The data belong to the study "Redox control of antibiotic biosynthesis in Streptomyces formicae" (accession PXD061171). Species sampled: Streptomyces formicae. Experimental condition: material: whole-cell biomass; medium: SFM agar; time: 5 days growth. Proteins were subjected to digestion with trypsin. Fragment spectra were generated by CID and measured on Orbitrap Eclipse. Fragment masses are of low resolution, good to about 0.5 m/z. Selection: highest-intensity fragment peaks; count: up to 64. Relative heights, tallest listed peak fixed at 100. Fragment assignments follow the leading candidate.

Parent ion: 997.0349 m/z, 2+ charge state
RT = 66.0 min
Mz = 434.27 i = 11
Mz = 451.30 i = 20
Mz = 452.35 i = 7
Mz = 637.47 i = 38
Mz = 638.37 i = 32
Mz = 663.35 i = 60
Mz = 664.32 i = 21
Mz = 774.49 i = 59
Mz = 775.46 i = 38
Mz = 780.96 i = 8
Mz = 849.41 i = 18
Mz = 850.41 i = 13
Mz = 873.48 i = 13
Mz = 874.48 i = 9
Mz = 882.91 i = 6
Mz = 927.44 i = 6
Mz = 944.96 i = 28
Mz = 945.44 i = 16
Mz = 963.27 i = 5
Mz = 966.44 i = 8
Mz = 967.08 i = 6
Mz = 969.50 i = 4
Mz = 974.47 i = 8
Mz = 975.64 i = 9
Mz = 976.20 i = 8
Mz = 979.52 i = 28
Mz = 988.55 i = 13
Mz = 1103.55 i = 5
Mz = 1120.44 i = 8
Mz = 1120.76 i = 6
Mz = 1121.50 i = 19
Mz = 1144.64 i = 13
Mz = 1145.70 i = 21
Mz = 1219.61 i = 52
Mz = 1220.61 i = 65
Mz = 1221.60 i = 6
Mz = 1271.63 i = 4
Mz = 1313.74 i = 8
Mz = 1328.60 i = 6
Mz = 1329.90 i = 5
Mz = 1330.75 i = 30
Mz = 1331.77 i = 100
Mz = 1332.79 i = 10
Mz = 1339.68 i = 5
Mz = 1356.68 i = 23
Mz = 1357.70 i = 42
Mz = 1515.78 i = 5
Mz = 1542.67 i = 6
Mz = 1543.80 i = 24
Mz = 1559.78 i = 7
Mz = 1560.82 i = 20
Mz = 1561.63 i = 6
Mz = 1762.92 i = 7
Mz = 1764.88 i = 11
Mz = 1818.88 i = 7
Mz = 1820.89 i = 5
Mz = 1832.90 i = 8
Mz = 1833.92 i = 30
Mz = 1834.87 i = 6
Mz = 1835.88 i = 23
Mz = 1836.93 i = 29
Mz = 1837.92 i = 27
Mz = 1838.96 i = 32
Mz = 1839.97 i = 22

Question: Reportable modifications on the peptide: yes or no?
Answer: Yes, it has a TMTpro tag on the N-terminus and a TMTpro tag on K13.

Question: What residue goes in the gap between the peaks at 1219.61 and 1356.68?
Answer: The distance between the peaks is 137.07, which fits the residue mass of histidine (H), 137.06.

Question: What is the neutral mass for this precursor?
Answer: Mass (neutral) 1992.055 Da, computed as (m/z − 1.00728) × 2.

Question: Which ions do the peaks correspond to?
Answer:
| m/z | ion |
|---|---|
| 451.30 | y1 |
| 637.47 | y2 |
| 774.49 | y3 |
| 873.48 | y4 |
| 1144.64 | y7 |
| 1330.75 | y9 |
| 1559.78 | y12 |
| 434.27 | b1 |
| 663.35 | b4 |
| 849.41 | b6 |
| 1120.44 | b9 |
| 1219.61 | b10 |
| 1356.68 | b11 |
| 1542.67 | b12 |
| 969.50 | y5-NH3 |
| 1313.74 | y9-NH3 |
| 1103.55 | b9-NH3 |
| 1339.68 | b11-NH3 |
| 979.52 | a8 |
| 1328.60 | a11 |
| 452.35 | y1 isotope |
| 664.32 | b4 isotope |
| 775.46 | y3 isotope |
| 874.48 | y4 isotope |

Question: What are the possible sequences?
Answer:
* (tmtpro)-EGGDGEGTLVHWK(tmtpro) | 0.99